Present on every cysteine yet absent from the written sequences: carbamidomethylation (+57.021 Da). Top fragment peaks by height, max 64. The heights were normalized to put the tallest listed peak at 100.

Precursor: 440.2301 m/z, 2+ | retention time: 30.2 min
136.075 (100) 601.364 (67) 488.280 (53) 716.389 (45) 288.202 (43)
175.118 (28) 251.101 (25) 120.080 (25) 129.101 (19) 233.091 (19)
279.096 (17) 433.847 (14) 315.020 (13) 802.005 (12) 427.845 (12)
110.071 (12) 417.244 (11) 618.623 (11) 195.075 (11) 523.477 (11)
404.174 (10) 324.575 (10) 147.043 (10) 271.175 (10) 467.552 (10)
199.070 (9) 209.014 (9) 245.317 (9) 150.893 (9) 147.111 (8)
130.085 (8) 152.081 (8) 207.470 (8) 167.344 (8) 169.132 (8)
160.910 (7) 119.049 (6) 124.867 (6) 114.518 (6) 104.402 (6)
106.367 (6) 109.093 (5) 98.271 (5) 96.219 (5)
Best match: YDIAELR
Est. probability: 99%
PTMs: none | Chemical formula: C39H62N10O13 | Intensity explained: 54% | Protein's organism: Flavobacterium johnsoniae | Precursor neutral mass: 878.446 Da
Peak identities: Imm-Y (136.075), y1 (175.118), a2 (251.101), y2-NH3 (271.175), b2 (279.096), y2 (288.202), y3 (417.244), y4 (488.280), y5 (601.364), y6 (716.389)

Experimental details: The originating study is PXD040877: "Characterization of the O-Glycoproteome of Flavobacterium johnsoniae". Sample from Flavobacterium johnsoniae UW101. The sample was digested using trypsin. Which instrument? Orbitrap Fusion Lumos.